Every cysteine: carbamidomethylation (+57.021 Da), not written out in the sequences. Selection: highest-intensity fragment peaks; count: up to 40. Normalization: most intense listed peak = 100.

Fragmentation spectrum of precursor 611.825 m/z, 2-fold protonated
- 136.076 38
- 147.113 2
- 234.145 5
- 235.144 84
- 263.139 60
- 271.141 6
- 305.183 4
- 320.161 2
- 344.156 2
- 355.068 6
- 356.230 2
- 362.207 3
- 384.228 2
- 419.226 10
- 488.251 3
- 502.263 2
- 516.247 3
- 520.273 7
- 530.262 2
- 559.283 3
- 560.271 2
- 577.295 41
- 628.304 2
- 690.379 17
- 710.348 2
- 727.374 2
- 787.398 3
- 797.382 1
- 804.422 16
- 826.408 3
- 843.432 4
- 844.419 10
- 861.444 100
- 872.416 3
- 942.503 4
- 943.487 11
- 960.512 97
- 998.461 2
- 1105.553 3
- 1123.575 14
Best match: VYVGNLGTNASK, probability 99%
Mods: none
Theoretical neutral mass: 1221.6354 Da
Share of listed intensity explained: 95%
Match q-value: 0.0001
Observed mass: 1221.635 Da
Order not shown by the fragments: none
Peak annotations:
| m/z | ion |
|---|---|
| 861.444 | y9 |
| 960.512 | y10 |
| 235.144 | a2 |
| 263.139 | b2 |
| 577.295 | y6 |
| 136.076 | immonium Y |
| 690.379 | y7 |
| 804.422 | b8 |
| 1123.575 | y11 |
| 943.487 | y10-NH3 |
| 844.419 | y9-NH3 |
| 419.226 | b4 |
| 520.273 | y5 |
| 271.141 | int. VGN |
| 234.145 | y2 |
| 942.503 | y10-H2O |
| 843.432 | y9-H2O |
| 305.183 | y3 |
| 787.398 | b8-NH3 |
| 516.247 | b5-NH3 |
| 362.207 | b3 |
| 559.283 | y6-H2O |
| 560.271 | y6-NH3 |
| 502.263 | y5-H2O |
| 384.228 | int. VGNL |
| 344.156 | int. GTNA |
| 320.161 | int. YVG |
| 147.113 | y1 |

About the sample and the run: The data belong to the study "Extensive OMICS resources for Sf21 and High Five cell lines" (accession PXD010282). The study's record names Spodoptera frugiperda and Trichoplusia ni. Conditions of this sample: strain: High Five; material: cells; extract: tryptic peptides, high pH reversed-phase prefractionated; method: MaxQuant Andromeda peak list, HCD FTMS. The enzyme used for digestion was trypsin. Fragment peaks have been charge-reduced to 1+ wherever their charge could be determined.